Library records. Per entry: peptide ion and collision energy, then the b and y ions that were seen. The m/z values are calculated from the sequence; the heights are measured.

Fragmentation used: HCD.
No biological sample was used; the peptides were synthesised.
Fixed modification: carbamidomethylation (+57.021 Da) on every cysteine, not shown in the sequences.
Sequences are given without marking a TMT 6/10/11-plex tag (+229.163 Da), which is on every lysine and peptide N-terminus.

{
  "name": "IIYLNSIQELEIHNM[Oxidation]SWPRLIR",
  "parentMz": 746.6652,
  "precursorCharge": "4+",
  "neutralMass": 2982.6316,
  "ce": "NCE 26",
  "peak_list": [[619.402, 15, "b3"], [646.672, 8, "y15+++"], [663.348, 23, "y10++"], [713.377, 8, "y17+++"], [719.890, 23, "y11++"], [732.486, 23, "b4"], [784.412, 38, "y12++"], [840.954, 38, "y13++"], [846.529, 15, "b5"], [905.475, 46, "y14++"], [933.561, 38, "b6"], [969.504, 100, "y15++"], [1026.046, 8, "y16++"], [1046.645, 23, "b7"]]
}

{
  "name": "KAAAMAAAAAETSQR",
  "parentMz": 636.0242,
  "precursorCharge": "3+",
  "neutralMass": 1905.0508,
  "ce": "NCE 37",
  "peak_list": [[175.119, 24, "y1"], [294.218, 9, "b1++"], [303.178, 4, "y2"], [329.736, 17, "b2++"], [365.255, 53, "b3++"], [390.210, 6, "y3"], [400.773, 85, "b4++"], [466.294, 96, "b5++"], [491.257, 28, "y4"], [501.812, 100, "b6++"], [537.331, 94, "b7++"], [572.849, 70, "b8++"], [587.428, 3, "b1"], [608.368, 46, "b9++"], [620.300, 14, "y5"], [643.886, 17, "b10++"], [658.465, 2, "b2"], [691.337, 25, "y6"], [708.408, 11, "b11++"], [729.502, 4, "b3"], [758.932, 2, "b12++"], [762.374, 27, "y7"], [800.539, 6, "b4"], [833.411, 24, "y8"], [866.477, 2, "b14++"], [904.448, 21, "y9"], [931.580, 3, "b5"], [975.485, 16, "y10"], [1002.617, 3, "b6"], [1073.654, 2, "b7"], [1106.526, 7, "y11"], [1144.691, 1, "b8"], [1177.563, 5, "y12"], [1248.600, 2, "y13"], [1319.637, 3, "y14"]]
}

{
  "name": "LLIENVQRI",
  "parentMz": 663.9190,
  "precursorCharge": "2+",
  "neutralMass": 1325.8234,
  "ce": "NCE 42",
  "peak_list": [[132.102, 5, "y1"], [288.203, 12, "y2"], [343.254, 100, "b1"], [416.262, 9, "y3"], [456.338, 84, "b2"], [515.330, 6, "y4"], [569.422, 53, "b3"], [598.372, 8, "b8++"], [629.373, 28, "y5"], [698.465, 54, "b4"], [758.416, 23, "y6"], [812.508, 64, "b5"], [871.500, 35, "y7"], [911.576, 14, "b6"], [984.584, 31, "y8"], [1039.635, 7, "b7"]]
}

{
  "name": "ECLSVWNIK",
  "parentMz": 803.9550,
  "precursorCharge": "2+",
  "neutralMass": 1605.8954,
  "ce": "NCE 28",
  "peak_list": [[359.213, 56, "b1"], [376.276, 100, "y1"], [489.360, 31, "y2"], [519.243, 34, "b2"], [603.403, 49, "y3"], [632.328, 40, "b3"], [719.360, 44, "b4"], [789.482, 90, "y4"], [818.428, 65, "b5"], [888.550, 21, "y5"], [975.582, 35, "y6"], [1004.507, 26, "b6"], [1088.667, 9, "y7"], [1118.550, 30, "b7"], [1231.634, 23, "b8"], [1248.697, 15, "y8"]]
}

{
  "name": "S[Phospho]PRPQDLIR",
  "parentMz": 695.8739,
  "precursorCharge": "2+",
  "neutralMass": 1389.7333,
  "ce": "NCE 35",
  "peak_list": [[175.119, 82, "y1"], [288.203, 5, "y2"], [397.169, 22, "b1"], [401.287, 100, "y3"], [497.793, 58, "y8++"], [516.314, 2, "y4"], [608.818, 2, "b8++"], [650.322, 3, "b3"], [741.425, 31, "y6"], [990.461, 4, "b6"], [994.579, 11, "y8"]]
}

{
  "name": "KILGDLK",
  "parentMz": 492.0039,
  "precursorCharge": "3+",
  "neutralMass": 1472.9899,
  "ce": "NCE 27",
  "peak_list": [[294.218, 17, "b1++"], [350.760, 35, "b2++"], [376.276, 11, "y1"], [407.302, 56, "b3++"], [435.812, 10, "b4++"], [489.360, 38, "y2"], [493.326, 100, "b5++"], [549.868, 8, "b6++"], [604.387, 4, "y3"], [661.408, 20, "y4"], [774.492, 8, "y5"], [887.576, 3, "y6"]]
}

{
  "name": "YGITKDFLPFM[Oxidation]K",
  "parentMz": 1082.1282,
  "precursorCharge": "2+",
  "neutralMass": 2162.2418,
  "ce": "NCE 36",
  "peak_list": [[376.276, 42, "y1"], [393.234, 21, "b1"], [450.255, 21, "b2"], [563.339, 26, "b3"], [568.839, 21, "b6++"], [642.374, 13, "b7++"], [664.387, 11, "b4"], [698.916, 33, "b8++"], [767.432, 47, "y4"], [800.962, 4, "y9++"], [820.976, 7, "b10++"], [880.516, 5, "y5"], [886.015, 4, "y11++"], [1021.645, 18, "b5"], [1027.585, 16, "y6"], [1136.672, 100, "b6"], [1142.612, 5, "y7"], [1283.740, 50, "b7"], [1396.824, 72, "b8"], [1640.945, 5, "b10"]]
}

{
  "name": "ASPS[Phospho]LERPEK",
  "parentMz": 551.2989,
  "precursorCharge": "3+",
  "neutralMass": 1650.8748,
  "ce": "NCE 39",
  "peak_list": [[301.207, 27, "b1"], [301.689, 33, "y3++"], [376.276, 41, "y1"], [379.740, 32, "y4++"], [388.239, 46, "b2"], [444.261, 4, "y5++"], [485.292, 2, "b3"], [500.803, 12, "y6++"], [505.318, 19, "y2"], [602.371, 100, "y3"]]
}

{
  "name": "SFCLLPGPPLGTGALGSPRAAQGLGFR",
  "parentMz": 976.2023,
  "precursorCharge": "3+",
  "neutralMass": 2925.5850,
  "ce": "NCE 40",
  "peak_list": [[175.119, 23, "y1"], [317.202, 24, "b1"], [322.187, 2, "y2"], [379.209, 5, "y3"], [464.271, 21, "b2"], [492.293, 3, "y4"], [536.804, 5, "y10++"], [549.314, 6, "y5"], [580.320, 3, "y11++"], [608.831, 3, "y12++"], [624.301, 100, "b3"], [665.373, 2, "y13++"], [677.373, 4, "y6"], [700.891, 2, "y14++"], [729.402, 4, "y15++"], [737.385, 89, "b4"], [748.410, 8, "y7"], [779.926, 2, "y16++"], [808.437, 6, "y17++"], [819.447, 12, "y8"], [850.469, 59, "b5"], [864.979, 2, "y18++"], [913.505, 10, "y19++"], [947.522, 3, "b6"], [962.032, 22, "y20++"], [975.548, 3, "y9"], [990.542, 17, "y21++"], [1004.544, 22, "b7"], [1039.069, 99, "y22++"], [1072.601, 3, "y10"], [1095.611, 13, "y23++"], [1152.153, 4, "y24++"], [1216.655, 2, "y12"], [1232.168, 5, "y25++"], [1305.702, 3, "y26++"], [1329.739, 1, "y13"], [1376.744, 2, "b26++"], [1457.797, 1, "y15"], [1615.866, 1, "y17"]]
}

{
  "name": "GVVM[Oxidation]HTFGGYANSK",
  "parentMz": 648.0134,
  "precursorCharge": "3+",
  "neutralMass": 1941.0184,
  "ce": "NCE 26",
  "peak_list": [[376.276, 18, "y1"], [385.215, 30, "b5++"], [435.739, 100, "b6++"], [463.308, 16, "y2"], [485.328, 6, "b3"], [509.273, 36, "b7++"], [536.785, 6, "y8++"], [537.784, 36, "b8++"], [566.295, 54, "b9++"], [577.351, 54, "y3"], [587.309, 14, "y9++"], [632.364, 24, "b4"], [655.838, 7, "y10++"], [683.345, 61, "b11++"], [740.366, 20, "b12++"], [769.423, 19, "b5"], [811.451, 19, "y5"], [868.473, 30, "y6"], [925.494, 72, "y7"], [1072.562, 68, "y8"], [1173.610, 13, "y9"]]
}

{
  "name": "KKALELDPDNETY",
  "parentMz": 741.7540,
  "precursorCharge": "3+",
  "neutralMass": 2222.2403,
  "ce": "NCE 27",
  "peak_list": [[182.081, 22, "y1"], [283.129, 38, "y2"], [412.171, 1, "y3"], [472.847, 1, "b2++"], [508.365, 1, "b3++"], [564.907, 4, "b4++"], [629.429, 11, "b5++"], [685.971, 11, "b6++"], [738.294, 10, "y6"], [743.484, 100, "b7++"], [792.010, 1, "b8++"], [849.524, 16, "b9++"], [906.545, 12, "b10++"], [971.067, 25, "b11++"], [1021.590, 4, "b12++"]]
}

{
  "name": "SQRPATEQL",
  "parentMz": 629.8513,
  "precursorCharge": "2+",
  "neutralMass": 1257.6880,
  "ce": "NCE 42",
  "peak_list": [[132.102, 16, "y1"], [260.160, 14, "y2"], [317.202, 35, "b1"], [349.711, 4, "b4++"], [385.230, 13, "b5++"], [435.753, 16, "b6++"], [445.261, 36, "b2"], [500.275, 100, "b7++"], [564.304, 49, "b8++"], [601.362, 17, "b3"], [658.341, 25, "y6"], [769.452, 3, "b5"], [814.442, 14, "y7"], [870.500, 4, "b6"], [942.500, 12, "y8"], [999.542, 16, "b7"]]
}

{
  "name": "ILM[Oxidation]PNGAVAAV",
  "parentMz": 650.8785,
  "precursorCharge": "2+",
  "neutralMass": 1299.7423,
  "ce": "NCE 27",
  "peak_list": [[118.086, 8, "y1"], [189.123, 33, "y2"], [260.160, 17, "y3"], [603.374, 50, "b3"], [814.469, 8, "b5"], [871.491, 17, "b6"], [942.528, 100, "b7"], [1041.596, 42, "b8"], [1112.634, 17, "b9"]]
}